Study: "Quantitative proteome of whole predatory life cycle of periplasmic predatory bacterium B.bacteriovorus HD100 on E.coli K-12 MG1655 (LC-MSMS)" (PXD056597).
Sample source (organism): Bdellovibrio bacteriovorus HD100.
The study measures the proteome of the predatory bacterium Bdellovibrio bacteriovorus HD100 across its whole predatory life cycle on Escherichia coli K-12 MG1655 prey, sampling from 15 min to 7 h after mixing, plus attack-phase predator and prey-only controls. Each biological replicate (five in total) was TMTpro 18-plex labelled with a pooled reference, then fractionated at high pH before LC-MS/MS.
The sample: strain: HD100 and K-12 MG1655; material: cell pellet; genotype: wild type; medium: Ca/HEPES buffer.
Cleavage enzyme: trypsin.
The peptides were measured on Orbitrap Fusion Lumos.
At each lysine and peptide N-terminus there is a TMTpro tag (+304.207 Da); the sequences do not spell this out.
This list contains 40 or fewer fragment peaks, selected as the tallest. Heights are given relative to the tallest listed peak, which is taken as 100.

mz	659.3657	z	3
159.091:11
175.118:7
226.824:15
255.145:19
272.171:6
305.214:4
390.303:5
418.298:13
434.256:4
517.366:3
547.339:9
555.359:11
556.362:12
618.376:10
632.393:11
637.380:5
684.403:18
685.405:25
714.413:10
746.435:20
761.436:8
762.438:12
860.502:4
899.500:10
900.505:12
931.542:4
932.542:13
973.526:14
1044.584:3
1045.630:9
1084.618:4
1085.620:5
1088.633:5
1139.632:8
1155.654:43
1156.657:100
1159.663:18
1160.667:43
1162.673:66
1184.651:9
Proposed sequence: EIAQWAGTTPETVIR
Confidence: 99%
Other candidates: none in contention
Monoisotopic mass: 1975.0699 Da
Precursor mass error: +2.7 ppm
Share of listed intensity explained: 15%
Backbone bonds with an ion: 7 of 14
Source protein: Transcriptional regulatory protein (Bd2590, Q6MK24)
Species: Bdellovibrio bacteriovorus
Residues the ladder does not order: W5-A6, G7-T9, P10-I14
Annotation: 159.09 is Imm-W, 175.12 is y1, 305.21 is cleaved tag, 434.26 is b1, 547.34 is b2, 618.38 is b3, 714.41 is y6, 746.44 is b4, 973.53 is y9
Looks chimeric with: IVDEIGLPR (2+, m/z 658.40): 272.17 is y2, 517.37 is b2, 555.36 is y5, 632.39 is b3, 684.40 is y6, 761.44 is b4, 931.54 is b6